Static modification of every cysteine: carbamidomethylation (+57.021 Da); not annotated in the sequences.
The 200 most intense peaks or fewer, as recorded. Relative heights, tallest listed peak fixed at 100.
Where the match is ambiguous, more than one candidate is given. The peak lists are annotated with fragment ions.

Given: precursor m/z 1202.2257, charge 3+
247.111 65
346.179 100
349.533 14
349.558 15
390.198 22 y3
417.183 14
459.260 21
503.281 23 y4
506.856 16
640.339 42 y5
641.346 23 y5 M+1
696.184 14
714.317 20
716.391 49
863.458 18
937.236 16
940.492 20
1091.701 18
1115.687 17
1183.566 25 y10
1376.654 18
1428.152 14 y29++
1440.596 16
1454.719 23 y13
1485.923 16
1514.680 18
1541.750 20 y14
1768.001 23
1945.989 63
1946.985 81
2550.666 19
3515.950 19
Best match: TVSSGFGGGSGFGGGSGFGGGFELSSALDQSNVHLNEK
Probability correct: 60%
Runners-up: none of these [40%]

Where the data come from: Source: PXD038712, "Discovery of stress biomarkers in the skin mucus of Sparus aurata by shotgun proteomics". Sample origin: Sparus aurata. Conditions of this sample: material: skin mucus; treatment: hypoxia. Digestion of the proteins employed trypsin. Spectra from Q Exactive.